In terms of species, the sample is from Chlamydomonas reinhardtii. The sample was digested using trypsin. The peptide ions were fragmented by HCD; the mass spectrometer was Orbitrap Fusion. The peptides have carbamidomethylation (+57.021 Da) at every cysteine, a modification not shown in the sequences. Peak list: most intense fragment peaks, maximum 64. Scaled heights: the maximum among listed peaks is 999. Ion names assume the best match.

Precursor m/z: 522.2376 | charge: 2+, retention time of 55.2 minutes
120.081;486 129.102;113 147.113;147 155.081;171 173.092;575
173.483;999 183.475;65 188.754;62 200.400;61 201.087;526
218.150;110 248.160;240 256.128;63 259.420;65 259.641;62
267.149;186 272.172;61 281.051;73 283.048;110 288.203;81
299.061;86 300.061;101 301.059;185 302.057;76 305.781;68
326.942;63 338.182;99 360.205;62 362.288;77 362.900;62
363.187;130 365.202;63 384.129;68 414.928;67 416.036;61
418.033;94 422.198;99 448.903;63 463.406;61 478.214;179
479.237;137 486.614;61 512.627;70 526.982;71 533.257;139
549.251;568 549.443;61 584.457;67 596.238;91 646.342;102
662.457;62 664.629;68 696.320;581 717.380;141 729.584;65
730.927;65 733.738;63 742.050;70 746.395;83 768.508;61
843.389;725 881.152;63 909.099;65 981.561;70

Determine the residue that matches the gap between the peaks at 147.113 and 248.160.
The observed gap, 101.047, agrees with the residue mass of threonine (T), 101.048.

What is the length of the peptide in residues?
9 residues long.

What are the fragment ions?
F immonium = 120.081 | y1-H2O = 129.102 | y1 = 147.113 | a2 = 173.092 | b2 = 201.087 | y2 = 248.160 | y3 = 363.187 | y7^2+ = 422.198 | y4 = 478.214 | y5 = 549.251 | y6 = 696.320 | y7 = 843.389

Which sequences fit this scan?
{"AEFFADDTK": 0.99}
Another precursor seems to contribute: AAAHQPVAVAIEADAK/3 at m/z 521.28, with y2 = 218.150 | b5 = 479.237 | y5 = 533.257 | y6 = 646.342 | y7 = 717.380 | b8 = 746.395